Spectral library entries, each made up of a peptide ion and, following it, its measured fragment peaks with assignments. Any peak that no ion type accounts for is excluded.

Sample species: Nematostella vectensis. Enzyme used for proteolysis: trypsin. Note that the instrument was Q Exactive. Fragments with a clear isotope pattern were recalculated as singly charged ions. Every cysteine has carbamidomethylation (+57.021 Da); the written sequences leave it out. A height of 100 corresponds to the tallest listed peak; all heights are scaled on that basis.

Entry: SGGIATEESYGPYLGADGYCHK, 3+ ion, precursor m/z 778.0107
(2017.856, 46) = y18
(1500.654, 13) = y13
(1337.590, 76) = y12
(1280.568, 46) = y11
(1020.455, 23) = y9
(973.921, 22) = y17++
(907.371, 100) = y8
(858.871, 9) = y15++
(850.349, 14) = y7
(794.343, 7) = y14++
(664.287, 27) = y5
(444.202, 7) = y3
(386.202, 7) = b5
(368.193, 6) = b5-H2O
(358.207, 10) = a5
(318.144, 6) = internal-YGP
(315.166, 17) = b4
(287.171, 44) = a4
(284.170, 6) = y2
(202.082, 23) = b3
(173.092, 6) = internal-AT
Confidence: very strong, 99%

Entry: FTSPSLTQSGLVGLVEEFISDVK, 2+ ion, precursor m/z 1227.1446
(2118.123, 54) = y20
(1820.957, 57) = y17
(1719.932, 34) = y16
(1591.847, 45) = y15
(1504.827, 59) = y14
(1334.715, 53) = y12
(1235.660, 100) = y11
(1065.546, 48) = y9
(966.476, 45) = y8
(708.394, 12) = y6
(615.310, 11) = b6-H2O
(561.321, 15) = y5
(527.279, 10) = internal-PSLTQ
(448.239, 46) = y4
(246.182, 18) = y2
(231.111, 11) = b2-H2O
Confidence: very strong, 99%

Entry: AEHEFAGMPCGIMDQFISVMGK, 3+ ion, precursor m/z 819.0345
(1582.742, 38) = y14
(1325.658, 22) = y12
(1300.546, 11) = b12
(1187.458, 27) = b11
(1155.553, 56) = y10
(1024.512, 40) = y9
(909.489, 14) = y8
(873.354, 100) = b8
(845.358, 15) = a8
(781.430, 18) = y7
(742.315, 50) = b7
(685.291, 16) = b6
(674.264, 11) = internal-PCGIMD
(634.359, 17) = y6
(521.276, 40) = y5
(467.190, 11) = b4
(335.174, 33) = y3
(315.112, 20) = internal-PCG
(277.118, 12) = internal-EF
(258.090, 17) = internal-PC
(230.096, 12) = internal-PC-CO
(204.134, 22) = y2
Confidence: very strong, 99%

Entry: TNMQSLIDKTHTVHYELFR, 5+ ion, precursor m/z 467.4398
(1858.977, 31) = y15
(1658.859, 74) = y13
(1545.778, 100) = y12
(1430.753, 36) = y11
(1302.656, 42) = y10
(1284.651, 20) = y10-H2O
(1201.605, 31) = y9
(864.432, 68) = y6
(727.379, 47) = y5
(564.316, 20) = y4
(435.273, 27) = y3
(216.098, 32) = b2
(175.119, 34) = y1
Confidence: very strong, 99%

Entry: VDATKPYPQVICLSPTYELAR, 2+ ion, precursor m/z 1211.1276
(2421.243, 100) = parent
(2207.152, 13) = y19
(2035.078, 9) = y17
(1906.972, 62) = y16
(1809.906, 3) = y15
(1646.855, 31) = y14
(1421.745, 3) = y12
(1322.676, 7) = y11
(1049.564, 2) = y9
(936.478, 4) = y8
(849.447, 5) = y7
(775.396, 6) = b7
(757.389, 2) = b7-H2O
(612.334, 2) = b6
(515.283, 3) = b5
(497.271, 2) = b5-H2O
(477.231, 2) = internal-YELA
(387.190, 11) = b4
(369.177, 5) = b4-H2O
(359.193, 2) = a4
(325.187, 2) = internal-PQV
(286.139, 5) = b3
(230.150, 7) = internal-TK
(226.119, 2) = internal-PQ
(215.103, 3) = b2
(175.119, 2) = y1
Confidence: very strong, 99%